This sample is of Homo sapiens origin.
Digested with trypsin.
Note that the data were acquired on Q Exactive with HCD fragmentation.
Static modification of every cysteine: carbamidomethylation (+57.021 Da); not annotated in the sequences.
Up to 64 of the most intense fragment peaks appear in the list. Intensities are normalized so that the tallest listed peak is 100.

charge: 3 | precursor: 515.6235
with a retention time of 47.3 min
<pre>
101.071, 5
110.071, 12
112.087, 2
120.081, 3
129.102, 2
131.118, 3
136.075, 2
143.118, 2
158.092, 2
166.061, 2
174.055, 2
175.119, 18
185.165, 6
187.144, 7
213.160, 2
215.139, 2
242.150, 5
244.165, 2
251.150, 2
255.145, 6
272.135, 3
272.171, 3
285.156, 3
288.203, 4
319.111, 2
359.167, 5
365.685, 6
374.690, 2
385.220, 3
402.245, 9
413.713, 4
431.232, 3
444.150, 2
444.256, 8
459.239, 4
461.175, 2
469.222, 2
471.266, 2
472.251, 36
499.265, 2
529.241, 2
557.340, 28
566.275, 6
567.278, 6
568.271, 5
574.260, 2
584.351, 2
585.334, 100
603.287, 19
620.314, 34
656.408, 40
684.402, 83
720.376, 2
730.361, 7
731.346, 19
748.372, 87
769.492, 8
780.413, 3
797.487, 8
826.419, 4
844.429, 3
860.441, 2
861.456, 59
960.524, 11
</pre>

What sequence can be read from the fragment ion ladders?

Precursor at m/z 515.6235 and 3+, hence neutral mass 1543.849 Da.

y series, C-terminal end first, starting from the mass of water plus a proton (19.018):
y1 175.119: +156.101 = R
y2 288.203: +113.084 = L/I
y3 402.245: +114.042 = N
y(n) 620.314: +218.069 = maybe A + M(+15.99), or M + S; order not shown
y(n) 748.372: +128.058 = Q
y(n) 861.456: +113.084 = L/I
y(n) 960.524: +99.068 = V
Subtract the last y ion from the whole peptide (MH+): 584.33 = residues not identified by this step

In the b series, reading runs from the N-terminus and begins at a proton (1.007):
b2 272.135: +271.128 = maybe D + R; order not shown
b3 359.167: +87.032 = S
b4 472.251: +113.084 = L/I
b5 585.334: +113.083 = L/I
b6 684.402: +99.068 = V
b7 797.487: +113.085 = L/I

So far the sequence reads <gap 271.128>SLLVLQ<gap 218.069>NLR, with masses in place of the unread parts. I and L are not distinguished.

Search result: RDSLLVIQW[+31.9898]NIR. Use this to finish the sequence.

Gap 271.128 -> RD (271.128)
Gap 218.069 -> W[+31.9898] (218.069)
Its calculated mass is 1543.847 Da, and the precursor gives 1543.849.

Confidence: 0.90
Labelled peaks:
101.071  Imm-Q
112.087  Imm-R-17
158.092  y1-17
175.119  y1
185.165  internal-LV-28
213.160  internal-LV
242.150  internal-IQ
272.135  b2
288.203  y2
359.167  b3
374.690  y5(2+)
385.220  y3-17
402.245  y3
431.232  y6(2+)
444.256  a4
461.175  internal-QW[+31.9898]N
472.251  b4
557.340  a5
574.260  internal-IQW[+31.9898]N
585.334  b5
603.287  y4-17
620.314  y4
656.408  a6
684.402  b6
731.346  y5-17
748.372  y5
769.492  a7
797.487  b7
844.429  y6-17
861.456  y6
960.524  y7